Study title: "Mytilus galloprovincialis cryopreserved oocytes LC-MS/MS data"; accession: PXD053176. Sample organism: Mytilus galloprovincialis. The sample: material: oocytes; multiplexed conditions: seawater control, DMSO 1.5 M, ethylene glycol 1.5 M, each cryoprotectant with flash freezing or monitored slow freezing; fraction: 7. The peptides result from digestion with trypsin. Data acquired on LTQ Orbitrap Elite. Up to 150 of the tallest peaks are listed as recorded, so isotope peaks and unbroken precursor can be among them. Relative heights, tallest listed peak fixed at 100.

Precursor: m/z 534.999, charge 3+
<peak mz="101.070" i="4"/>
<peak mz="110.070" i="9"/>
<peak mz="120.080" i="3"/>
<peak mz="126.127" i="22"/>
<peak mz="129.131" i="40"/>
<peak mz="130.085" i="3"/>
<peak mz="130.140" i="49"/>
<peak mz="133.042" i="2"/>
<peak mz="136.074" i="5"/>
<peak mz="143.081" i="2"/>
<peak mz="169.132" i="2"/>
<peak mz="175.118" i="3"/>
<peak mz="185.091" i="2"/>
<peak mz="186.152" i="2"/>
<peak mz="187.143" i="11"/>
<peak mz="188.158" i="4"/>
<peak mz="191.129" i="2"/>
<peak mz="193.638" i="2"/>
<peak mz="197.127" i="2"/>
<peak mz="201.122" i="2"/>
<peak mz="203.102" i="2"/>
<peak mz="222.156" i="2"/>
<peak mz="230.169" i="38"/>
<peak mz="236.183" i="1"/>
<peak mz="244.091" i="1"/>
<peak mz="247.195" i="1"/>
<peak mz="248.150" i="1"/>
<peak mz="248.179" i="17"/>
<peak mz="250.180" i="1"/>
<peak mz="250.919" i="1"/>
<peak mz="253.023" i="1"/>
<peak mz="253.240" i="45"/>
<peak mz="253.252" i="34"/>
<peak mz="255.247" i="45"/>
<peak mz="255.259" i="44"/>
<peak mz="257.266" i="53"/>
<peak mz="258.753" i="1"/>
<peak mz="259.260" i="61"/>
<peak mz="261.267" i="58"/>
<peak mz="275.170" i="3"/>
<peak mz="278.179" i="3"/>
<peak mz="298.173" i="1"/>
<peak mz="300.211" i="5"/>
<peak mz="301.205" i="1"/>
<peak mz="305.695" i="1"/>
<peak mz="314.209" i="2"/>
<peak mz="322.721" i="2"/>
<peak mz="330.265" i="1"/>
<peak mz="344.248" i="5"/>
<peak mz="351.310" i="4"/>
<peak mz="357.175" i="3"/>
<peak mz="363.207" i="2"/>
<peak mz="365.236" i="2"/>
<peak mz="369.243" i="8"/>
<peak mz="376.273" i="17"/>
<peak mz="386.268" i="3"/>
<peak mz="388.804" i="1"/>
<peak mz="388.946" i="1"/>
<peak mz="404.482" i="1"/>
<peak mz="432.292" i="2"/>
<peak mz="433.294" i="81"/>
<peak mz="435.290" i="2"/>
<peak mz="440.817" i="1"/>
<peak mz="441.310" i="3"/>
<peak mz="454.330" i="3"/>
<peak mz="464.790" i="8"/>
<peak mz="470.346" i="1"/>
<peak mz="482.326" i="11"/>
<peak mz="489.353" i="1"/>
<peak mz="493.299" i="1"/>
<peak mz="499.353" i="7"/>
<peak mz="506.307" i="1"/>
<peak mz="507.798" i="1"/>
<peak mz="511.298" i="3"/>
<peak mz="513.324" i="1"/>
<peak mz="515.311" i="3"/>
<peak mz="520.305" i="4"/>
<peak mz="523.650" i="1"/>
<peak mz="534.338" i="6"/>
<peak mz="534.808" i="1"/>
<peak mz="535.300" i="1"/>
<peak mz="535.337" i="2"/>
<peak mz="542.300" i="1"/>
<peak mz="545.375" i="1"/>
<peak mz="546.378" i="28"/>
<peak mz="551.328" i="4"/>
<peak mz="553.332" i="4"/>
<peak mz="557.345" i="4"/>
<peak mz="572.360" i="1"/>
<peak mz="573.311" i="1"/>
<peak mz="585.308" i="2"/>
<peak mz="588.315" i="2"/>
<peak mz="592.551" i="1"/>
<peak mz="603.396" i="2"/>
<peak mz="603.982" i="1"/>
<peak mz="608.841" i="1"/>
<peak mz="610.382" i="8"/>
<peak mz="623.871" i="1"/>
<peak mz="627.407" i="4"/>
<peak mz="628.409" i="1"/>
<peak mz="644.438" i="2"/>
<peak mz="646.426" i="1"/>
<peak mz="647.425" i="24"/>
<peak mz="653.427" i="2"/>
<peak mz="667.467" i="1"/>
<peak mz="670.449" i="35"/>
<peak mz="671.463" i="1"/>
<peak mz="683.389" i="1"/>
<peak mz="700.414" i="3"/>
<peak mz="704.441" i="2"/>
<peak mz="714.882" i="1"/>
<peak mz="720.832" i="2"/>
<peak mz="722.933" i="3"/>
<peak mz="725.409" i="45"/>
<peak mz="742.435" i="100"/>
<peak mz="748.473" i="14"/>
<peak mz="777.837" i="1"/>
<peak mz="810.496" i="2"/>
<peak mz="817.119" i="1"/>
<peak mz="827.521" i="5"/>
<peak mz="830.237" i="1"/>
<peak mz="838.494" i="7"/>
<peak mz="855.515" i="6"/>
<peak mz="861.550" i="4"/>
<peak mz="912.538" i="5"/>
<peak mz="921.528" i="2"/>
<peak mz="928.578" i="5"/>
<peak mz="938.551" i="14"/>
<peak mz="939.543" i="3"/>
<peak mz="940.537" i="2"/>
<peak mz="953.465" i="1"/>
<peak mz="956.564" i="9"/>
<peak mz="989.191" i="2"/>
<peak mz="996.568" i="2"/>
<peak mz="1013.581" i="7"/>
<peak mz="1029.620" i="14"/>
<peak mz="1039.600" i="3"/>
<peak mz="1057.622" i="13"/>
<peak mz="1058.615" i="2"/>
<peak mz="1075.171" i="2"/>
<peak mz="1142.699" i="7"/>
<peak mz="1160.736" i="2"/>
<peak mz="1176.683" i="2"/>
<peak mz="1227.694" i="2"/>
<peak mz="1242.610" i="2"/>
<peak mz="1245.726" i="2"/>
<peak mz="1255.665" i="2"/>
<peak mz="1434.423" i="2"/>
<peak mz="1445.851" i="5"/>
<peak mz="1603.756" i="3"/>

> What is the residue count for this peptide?
Its length is 10 residues.

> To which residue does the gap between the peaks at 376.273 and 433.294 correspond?
Subtraction gives 57.021, which matches the residue mass of glycine (G) (57.021).

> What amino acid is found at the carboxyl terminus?
That is lysine (K).

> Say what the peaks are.
- 376.273: y(1) +K[TMT6plex]
- 433.294: y(2) +G
- 546.378: y(3) +I
- 647.425: y(4) +T
- 748.473: y(5) +T
- 861.550: y(6) +L
- 386.268: b(1) +[TMT6plex]-R
- 193.638: b(1)++
- 499.353: b(2) +L
- 250.180: b(2)++
- 627.407: b(3) +Q
- 314.209: b(3)++
- 742.435: b(4) +D
- 855.515: b(5) +L
- 956.564: b(6) +T
- 1057.622: b(7) +T
- 482.326: b(2)-NH3
- 610.382: b(3)-NH3
- 305.695: b(3)-NH3++
- 725.409: b(4)-NH3
- 363.207: b(4)-NH3++
- 838.494: b(5)-NH3
- 938.551: b(6)-H2O
- 939.543: b(6)-NH3
- 1039.600: b(7)-H2O
- 520.305: b(7)-H2O++
- 827.521: a(5)
- 1029.620: a(7)
- 357.175: LQD internal
- 101.070: Q immonium
- 230.169: intact tag
- 126.127: tag reporter
- 129.131: tag reporter
- 130.140: tag reporter
- 628.409: b(3) isotope

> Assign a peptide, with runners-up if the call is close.
[TMT6plex]-RLQDLTTIGK[TMT6plex]
Est. probability: 99%

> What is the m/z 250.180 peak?
It is b(2)++ at m/z 250.180: the first 2 residues (RL), charge 2+.

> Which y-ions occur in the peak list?
y1, y2, y3, y4, y5 and y6.

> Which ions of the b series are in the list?
b1, b2, b3, b4, b5, b6 and b7.